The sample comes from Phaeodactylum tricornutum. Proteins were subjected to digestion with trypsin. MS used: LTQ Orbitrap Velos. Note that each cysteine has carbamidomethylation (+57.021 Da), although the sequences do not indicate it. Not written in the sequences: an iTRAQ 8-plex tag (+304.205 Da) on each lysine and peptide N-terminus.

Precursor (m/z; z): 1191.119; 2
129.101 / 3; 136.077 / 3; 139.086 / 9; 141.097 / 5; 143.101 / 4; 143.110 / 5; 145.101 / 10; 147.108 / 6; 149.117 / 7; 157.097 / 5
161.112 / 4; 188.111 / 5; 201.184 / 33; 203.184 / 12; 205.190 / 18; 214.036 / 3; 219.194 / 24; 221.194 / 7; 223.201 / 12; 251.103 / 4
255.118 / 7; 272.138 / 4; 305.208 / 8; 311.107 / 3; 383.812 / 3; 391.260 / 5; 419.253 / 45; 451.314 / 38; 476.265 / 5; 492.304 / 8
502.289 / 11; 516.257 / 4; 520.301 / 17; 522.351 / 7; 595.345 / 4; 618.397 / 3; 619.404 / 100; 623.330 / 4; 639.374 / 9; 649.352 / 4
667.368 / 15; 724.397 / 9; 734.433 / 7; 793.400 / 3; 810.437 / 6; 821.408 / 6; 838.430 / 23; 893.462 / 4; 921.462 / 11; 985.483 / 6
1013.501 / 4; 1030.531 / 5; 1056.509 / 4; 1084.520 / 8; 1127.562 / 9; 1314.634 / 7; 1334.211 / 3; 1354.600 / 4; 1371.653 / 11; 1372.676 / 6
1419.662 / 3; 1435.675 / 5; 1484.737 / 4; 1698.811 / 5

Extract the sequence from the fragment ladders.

Charge 2+ and m/z 1191.119 put the neutral mass of the precursor at 2380.223 Da.

Start at 19.018 (water plus a proton) and follow the y series from the C-terminus:
y1 451.314: +432.296 = K(+304.21)
y2 522.351: +71.037 = A
y3 619.404: +97.053 = P
y4 734.433: +115.029 = D
The whole peptide (MH+) lies 1646.80 above the last y ion, matching an unassigned stretch

b ladder as read from the N-terminus, with a proton (1.007) as the base:
b1 419.253: +418.246 = N with the terminal +304.21
b2 520.301: +101.048 = T
b3 667.368: +147.067 = F
b4 724.397: +57.029 = G
b5 838.430: +114.033 = N
b6 985.483: +147.053 = M(+15.99)

Joining the ladders at b 985.483 and y 734.433: 662.32 = an unassigned stretch

Together the steps give NTFGNM[Oxidation]{662.32}DPAK, with each open stretch written as its mass.

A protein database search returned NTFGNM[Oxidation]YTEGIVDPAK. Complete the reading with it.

662.32: YTEGIV, 662.328 by calculation
Whole peptide: calculated 2380.219 Da, measured 2380.223.

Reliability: 0.99
Annotation: immonium Y 136.077, int M[Oxidation]Y 311.107, a1 391.260, b1 419.253, y1 451.314, a2 492.304, b2-H2O 502.289, b2 520.301, y2 522.351, y3 619.404, a3 639.374, b3-H2O 649.352, b3 667.368, b4 724.397, y4 734.433, a5 810.437, b5-NH3 821.408, b5 838.430, b6-CH4SO 921.462, b6 985.483, b13-CH4SO 1698.811